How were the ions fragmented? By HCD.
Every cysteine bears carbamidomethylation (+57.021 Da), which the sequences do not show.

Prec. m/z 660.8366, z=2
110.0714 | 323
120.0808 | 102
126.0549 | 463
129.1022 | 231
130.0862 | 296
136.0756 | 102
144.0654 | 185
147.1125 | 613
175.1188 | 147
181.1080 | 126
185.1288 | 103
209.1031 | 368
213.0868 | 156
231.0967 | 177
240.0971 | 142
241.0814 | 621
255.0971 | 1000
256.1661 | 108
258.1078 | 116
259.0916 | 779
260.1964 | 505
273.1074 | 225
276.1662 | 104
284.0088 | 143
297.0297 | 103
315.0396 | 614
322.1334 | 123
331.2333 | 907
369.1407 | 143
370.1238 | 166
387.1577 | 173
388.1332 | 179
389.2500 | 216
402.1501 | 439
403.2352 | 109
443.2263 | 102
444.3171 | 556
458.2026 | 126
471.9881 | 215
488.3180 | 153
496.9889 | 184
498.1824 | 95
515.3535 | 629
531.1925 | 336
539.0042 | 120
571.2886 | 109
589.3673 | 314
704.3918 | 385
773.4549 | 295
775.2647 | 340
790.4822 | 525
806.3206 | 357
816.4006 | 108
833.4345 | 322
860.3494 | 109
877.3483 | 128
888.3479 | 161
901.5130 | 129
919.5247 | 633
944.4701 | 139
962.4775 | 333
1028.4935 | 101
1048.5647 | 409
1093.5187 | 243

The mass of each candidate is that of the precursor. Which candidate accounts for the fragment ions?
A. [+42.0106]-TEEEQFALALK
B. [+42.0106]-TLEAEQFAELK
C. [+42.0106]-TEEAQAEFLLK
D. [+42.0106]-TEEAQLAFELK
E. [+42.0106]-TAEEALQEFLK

Option A, [+42.0106]-TEEEQFALALK. The counts of b and y ions that match are 14 for A, 3 for B, 7 for C, 7 for D and 3 for E.

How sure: near certain
Peaks accounted for:
b2-H2O 255.10
y3 331.23
int EE 259.09
y8 919.52
y5 515.35
int EE-H2O 241.08
y1 147.11
y4 444.32
y7 790.48
y2 260.20
b3 402.15
y9 1048.56
b6 806.32
b4 531.19
y1-NH3 130.09
y7-NH3 773.45
y1-H2O 129.10
b2 273.11
b1 144.07
int EEE 388.13
int EE-CO 231.10
int EEE-H2O 370.12
int EQ-H2O 240.10
y8-H2O 901.51
b7 877.35
int EQ 258.11
int FALA 403.24
int ALA 256.17
int AL 185.13
F immonium 120.08